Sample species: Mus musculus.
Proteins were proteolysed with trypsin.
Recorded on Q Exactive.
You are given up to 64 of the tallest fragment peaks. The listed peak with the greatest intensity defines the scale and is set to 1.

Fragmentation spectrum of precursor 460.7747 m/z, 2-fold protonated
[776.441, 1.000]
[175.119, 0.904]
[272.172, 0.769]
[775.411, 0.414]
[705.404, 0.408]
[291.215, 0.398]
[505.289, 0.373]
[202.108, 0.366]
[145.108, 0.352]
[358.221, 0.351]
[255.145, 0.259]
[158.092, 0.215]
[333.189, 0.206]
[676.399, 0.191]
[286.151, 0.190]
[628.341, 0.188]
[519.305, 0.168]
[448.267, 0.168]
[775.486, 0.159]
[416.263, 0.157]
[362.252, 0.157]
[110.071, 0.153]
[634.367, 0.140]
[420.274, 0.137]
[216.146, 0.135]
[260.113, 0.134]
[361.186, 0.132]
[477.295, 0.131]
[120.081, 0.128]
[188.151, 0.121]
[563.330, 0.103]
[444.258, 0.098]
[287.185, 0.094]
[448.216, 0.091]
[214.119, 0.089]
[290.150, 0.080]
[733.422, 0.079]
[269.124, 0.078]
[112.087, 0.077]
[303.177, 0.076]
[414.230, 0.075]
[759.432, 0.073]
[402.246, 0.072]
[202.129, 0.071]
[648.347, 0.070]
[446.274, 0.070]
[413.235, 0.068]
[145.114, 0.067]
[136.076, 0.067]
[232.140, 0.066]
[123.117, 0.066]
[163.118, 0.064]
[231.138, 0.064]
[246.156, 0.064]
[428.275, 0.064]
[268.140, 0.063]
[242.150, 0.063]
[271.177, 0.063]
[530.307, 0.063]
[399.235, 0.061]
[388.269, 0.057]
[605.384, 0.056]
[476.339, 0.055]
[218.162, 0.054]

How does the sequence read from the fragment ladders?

Charge 2+ and m/z 460.7747 put the neutral mass of the precursor at 919.535 Da.

y series read C-terminus first; origin at water plus a proton (19.018):
y1 175.119: +156.101 = R
y2 303.177: +128.058 = Q
y3 416.263: +113.086 = L/I
y4 563.330: +147.067 = F
y5 634.367: +71.037 = A
y6 705.404: +71.037 = A
From: last y ion; to: whole peptide (MH+); difference: 215.14 = A with the terminal +144.10

Stepping through the b ions from the N-terminus, beginning from a proton (1.007):
b1 216.146: +215.139 = A with the terminal +144.10
b2 287.185: +71.039 = A
b3 358.221: +71.036 = A
b4 505.289: +147.068 = F
MH+ minus water minus the last b ion: 397.24 = a gap, not read here

Spectrum assigned to (itraq4)-AAAFIQR (calc. 919.536 Da). Telling L from I takes more than these masses.

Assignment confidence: confident
Ions assigned: 175.119 [y1], 303.177 [y2], 416.263 [y3], 563.330 [y4], 634.367 [y5], 705.404 [y6], 216.146 [b1], 287.185 [b2], 358.221 [b3], 505.289 [b4], 158.092 [y1-NH3], 286.151 [y2-NH3], 399.235 [y3-NH3], 188.151 [a1], 477.295 [a4], 290.150 [internal-AAF], 112.087 [Imm-R-NH3], 120.081 [Imm-F], 145.108 [intact tag]